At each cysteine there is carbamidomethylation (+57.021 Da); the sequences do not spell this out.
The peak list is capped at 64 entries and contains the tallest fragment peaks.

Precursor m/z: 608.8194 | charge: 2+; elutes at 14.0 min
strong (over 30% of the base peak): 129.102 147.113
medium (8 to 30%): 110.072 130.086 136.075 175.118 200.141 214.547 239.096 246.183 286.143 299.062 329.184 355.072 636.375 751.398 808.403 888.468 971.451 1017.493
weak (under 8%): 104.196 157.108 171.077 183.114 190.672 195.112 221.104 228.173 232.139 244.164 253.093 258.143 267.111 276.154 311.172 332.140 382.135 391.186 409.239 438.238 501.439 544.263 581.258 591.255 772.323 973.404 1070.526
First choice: AKEHDLNYVK (firm, 99%)
Modifications: none; Chemical formula: C54H85N15O17; Calculated mass: 1215.6248 Da; Error: -0.4 ppm; Intensity explained: 68%; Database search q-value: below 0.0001; Source protein: Succinate--CoA ligase [ADP-forming] subunit beta (sucC, P9WGC5); Protein positions: 237-246; Measured neutral mass: 1215.624 Da; Residues the ladder does not order: A1-K2, L6-N7
Fragment ions:
110.072,immonium H
129.102,y1-H2O
130.086,y1-NH3
136.075,immonium Y
147.113,y1
183.114,b2-NH3
200.141,b2
228.173,y2-H2O
246.183,y2
253.093,HD internal
258.143,KE internal
267.111,EH internal
311.172,b3-H2O
329.184,b3
382.135,EHD internal
409.239,y3
581.258,b5
636.375,y5
751.398,y6
808.403,b7
888.468,y7
971.451,b8
1017.493,y8
1070.526,b9

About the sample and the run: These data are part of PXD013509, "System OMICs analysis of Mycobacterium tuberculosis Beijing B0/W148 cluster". Species: Mycobacterium tuberculosis. The sample: material: cells; medium: Middlebrook 7H9 with OADC; extract: whole-cell lysate, in-gel trypsin digest. Peptides were produced with trypsin as the protease. Data were collected on Q Exactive.